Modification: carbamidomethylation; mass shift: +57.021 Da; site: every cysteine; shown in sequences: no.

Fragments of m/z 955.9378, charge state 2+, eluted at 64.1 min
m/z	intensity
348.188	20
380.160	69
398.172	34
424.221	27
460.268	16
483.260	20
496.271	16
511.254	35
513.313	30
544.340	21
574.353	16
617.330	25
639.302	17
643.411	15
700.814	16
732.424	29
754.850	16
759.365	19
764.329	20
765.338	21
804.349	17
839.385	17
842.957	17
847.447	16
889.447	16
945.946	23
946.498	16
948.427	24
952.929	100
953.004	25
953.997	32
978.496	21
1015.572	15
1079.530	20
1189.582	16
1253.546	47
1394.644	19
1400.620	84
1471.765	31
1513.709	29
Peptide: FSYIFCDMDGTLLNSK
Match confidence: 0.99
Modifications: only the fixed ones
Formula: C85H127N19O27S2
Monoisotopic mass: 1909.8590 Da
Precursor error: +1.1 ppm
Bond coverage: 8 of 15
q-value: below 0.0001
Neutral mass: 1909.861 Da
Order not fixed by the main ion series: F1-Y3, C6-D7, G10-T11, N14-K16
Ions assigned:
mz,ion
348.188,y3
574.353,y5
732.424,y7
847.447,y8
978.496,y9
1253.546,y11
1400.620,y12
700.814,y12^2+
1513.709,y13
398.172,b3
511.254,b4
380.160,b3-H2O
483.260,a4
424.221,internal YIF

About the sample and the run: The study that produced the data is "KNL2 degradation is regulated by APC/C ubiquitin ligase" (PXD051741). Sample: Arabidopsis thaliana. Conditions of this sample: extract: IgG bead affinity purification, in-gel tryptic digest. Enzymatic digestion was performed using trypsin. Instrument: maXis.